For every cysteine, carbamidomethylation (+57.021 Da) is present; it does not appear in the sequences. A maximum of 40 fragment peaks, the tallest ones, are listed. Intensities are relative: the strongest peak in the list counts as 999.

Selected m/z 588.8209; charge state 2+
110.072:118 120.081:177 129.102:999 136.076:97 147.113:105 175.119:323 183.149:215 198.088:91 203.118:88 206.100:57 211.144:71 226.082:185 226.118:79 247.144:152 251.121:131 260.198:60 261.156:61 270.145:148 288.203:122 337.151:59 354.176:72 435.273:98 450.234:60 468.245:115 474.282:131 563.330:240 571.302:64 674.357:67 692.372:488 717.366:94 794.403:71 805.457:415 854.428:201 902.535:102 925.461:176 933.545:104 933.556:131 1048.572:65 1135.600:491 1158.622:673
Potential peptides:
1. QDKLEQFIR - 0.99
Modified residues: none
Chemical formula: C52H85N15O16
Matched intensity: 35%
Protein match: Glycerol-3-phosphate acyltransferase 2, mitochondrial (Gpat2, Q14DK4)
Protein's organism: Mus musculus
Termini: one end was not made by the enzyme
Residues whose order the peaks leave open: none
Fragment annotation: 120.081 is F immonium; 175.119 is y1; 226.082 is b2-H2O; 288.203 is y2; 354.176 is b3-H2O; 435.273 is y3; 468.245 is b4-NH3; 563.330 is y4; 674.357 is y5-H2O; 692.372 is y5; 805.457 is y6; 933.556 is y7; 1048.572 is y8

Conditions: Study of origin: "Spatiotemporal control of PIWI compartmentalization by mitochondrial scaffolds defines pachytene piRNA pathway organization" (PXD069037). Organism(s): Mus musculus. The proteins were cleaved with trypsin. Run on Q Exactive. These are deconvoluted peaks, so an ion of higher charge, the precursor included, can appear at its 1+ m/z.